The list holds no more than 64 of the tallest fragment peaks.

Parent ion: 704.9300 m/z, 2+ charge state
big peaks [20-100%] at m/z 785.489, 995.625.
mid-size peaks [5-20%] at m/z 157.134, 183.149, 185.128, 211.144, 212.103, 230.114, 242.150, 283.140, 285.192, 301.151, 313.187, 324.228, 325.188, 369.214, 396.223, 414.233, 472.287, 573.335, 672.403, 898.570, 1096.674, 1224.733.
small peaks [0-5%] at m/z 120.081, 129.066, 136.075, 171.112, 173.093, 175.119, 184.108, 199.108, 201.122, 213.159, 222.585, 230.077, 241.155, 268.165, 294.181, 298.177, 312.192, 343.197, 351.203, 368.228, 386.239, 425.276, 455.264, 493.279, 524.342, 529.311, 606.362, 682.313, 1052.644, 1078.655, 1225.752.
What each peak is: 175.12 y1+ +R | 472.29 y4+ +PLS | 573.34 y5+ +T | 672.40 y6+ +V | 785.49 y7+ +L | 898.57 y8+ +I | 995.63 y9+ +P | 1096.67 y10+ +T | 1224.73 y12+ +GA | 185.13 b2+ +AL | 242.15 b3+ +G | 313.19 b4+ +A | 414.23 b5+ +T | 455.26 y4-NH3+ | 1078.66 y10-H2O+ | 396.22 b5-H2O+ | 493.28 b6-H2O+ | 606.36 b7-H2O+ | 157.13 a2+ | 285.19 a4+ | 386.24 a5+ | 129.07 internal-GA | 171.11 internal-LG | 173.09 internal-AT | 183.15 internal-PI-CO | 199.11 internal-TP | 201.12 internal-VT | 211.14 internal-PI | 212.10 internal-GAT-H2O | 213.16 internal-LV | 230.11 internal-GAT | 294.18 internal-TPI-H2O | 298.18 internal-VTP | 312.19 internal-TPI | 324.23 internal-PIL | 343.20 internal-LGAT | 425.28 internal-TPIL | 524.34 internal-PILVT
Leading candidate: ALGATPILVTPLSR
Certainty: almost certain, 99%
PTMs: none
Error: +0.4 ppm
Explained intensity: 86%
Cleavages seen: 10 of 13
Measured neutral mass: 1407.845 Da

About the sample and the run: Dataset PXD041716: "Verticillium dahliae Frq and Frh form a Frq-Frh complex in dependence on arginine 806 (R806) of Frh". Derived from Verticillium dahliae JR2. Experimental condition: strain: JR2; material: mycelium; medium: simulated xylem medium; time: 2 days; extract: GFP pull-down eluate. The protease used was trypsin. The mass spectrometer used for acquisition was Q Exactive HF. Fragments with a clear isotope pattern were recalculated as singly charged ions.